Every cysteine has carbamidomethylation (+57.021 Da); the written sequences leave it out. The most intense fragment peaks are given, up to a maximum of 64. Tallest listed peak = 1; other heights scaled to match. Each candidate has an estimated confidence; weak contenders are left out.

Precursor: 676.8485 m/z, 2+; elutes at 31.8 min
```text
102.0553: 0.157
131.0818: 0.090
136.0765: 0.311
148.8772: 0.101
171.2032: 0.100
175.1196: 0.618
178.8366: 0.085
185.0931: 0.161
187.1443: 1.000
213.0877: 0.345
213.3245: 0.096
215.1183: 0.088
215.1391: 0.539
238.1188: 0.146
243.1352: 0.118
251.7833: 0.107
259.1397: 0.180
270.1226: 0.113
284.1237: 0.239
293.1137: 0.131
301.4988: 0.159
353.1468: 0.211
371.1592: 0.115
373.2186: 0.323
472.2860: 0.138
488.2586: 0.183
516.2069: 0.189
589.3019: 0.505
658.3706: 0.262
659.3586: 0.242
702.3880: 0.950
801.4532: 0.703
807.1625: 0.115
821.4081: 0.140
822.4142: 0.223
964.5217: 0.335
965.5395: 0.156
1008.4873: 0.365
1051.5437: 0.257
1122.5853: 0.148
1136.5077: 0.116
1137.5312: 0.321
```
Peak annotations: 175.1196: y1 +R | 488.2586: y5 | 589.3019: y6 +T | 702.3880: y7 +L | 801.4532: y8 +V | 964.5217: y9 +Y | 1051.5437: y10 +S | 1122.5853: y11 +A | 213.0877: b2-H2O | 284.1237: b3-H2O | 371.1592: b4-H2O | 102.0553: a1 | 187.1443: int LT-CO | 215.1391: int LT | 136.0765: imm. Y
Best hit: ETASYVLTNGAAR (very strong, 99%)
PTMs: none | Formula: C57H93N17O21 | Monoisotopic mass: 1351.6732 Da | Precursor mass error: +6.8 ppm | Intensity explained: 59% | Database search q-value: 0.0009 | Neutral mass: 1351.682 Da | Order not shown by the fragments: E1-T2, N9-A12

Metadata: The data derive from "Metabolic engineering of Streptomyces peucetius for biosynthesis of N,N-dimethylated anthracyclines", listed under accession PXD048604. Species: Streptomyces peucetius subsp. caesius. Proteins were cut into peptides with trypsin. Instrument used: Q Exactive HF. Fragmentation used: HCD.